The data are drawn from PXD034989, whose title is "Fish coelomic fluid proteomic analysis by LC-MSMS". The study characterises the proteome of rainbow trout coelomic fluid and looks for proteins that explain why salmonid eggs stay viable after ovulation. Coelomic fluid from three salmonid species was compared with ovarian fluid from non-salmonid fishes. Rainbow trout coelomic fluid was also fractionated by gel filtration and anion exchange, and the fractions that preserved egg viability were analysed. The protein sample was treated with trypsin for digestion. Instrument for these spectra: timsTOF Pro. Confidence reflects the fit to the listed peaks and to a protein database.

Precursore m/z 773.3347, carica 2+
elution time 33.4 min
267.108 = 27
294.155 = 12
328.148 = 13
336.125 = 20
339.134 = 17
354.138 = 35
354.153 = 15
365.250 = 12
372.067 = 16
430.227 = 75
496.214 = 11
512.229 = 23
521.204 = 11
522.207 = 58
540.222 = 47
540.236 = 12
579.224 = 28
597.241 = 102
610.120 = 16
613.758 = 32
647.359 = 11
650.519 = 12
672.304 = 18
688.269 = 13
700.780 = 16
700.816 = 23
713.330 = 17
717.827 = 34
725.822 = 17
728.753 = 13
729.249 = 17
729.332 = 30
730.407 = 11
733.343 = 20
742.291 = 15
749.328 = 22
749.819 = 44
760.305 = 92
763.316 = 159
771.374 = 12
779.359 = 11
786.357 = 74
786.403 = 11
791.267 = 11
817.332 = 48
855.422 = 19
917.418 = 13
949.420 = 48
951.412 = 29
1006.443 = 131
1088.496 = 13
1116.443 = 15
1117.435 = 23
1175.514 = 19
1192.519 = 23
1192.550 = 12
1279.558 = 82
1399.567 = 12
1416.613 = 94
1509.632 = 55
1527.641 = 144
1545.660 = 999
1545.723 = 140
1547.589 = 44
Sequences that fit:
1. [+42.0106]-SHSWGYGPSDGPEK, secure
Monoisotopic mass: 1544.6532 Da
Precursor error: +1.1 ppm
Bonds covered: 9 of 13
Precursor neutral mass: 1544.655 Da
Marked peaks: y4 (430.227); y7 (729.332); y8 (786.357); y9 (949.420); y10 (1006.443); y11 (1192.519); y12 (1279.558); y13 (1416.613); b2 (267.108); b3 (354.138); b4 (540.222); b5 (597.241); b6 (760.305); b7 (817.332); b10 (1116.443); b13 (1399.567); y11-NH3 (1175.514); b3-H2O (336.125); b4-H2O (522.207); b5-H2O (579.224); b6-H2O (742.291); precursor (1545.660)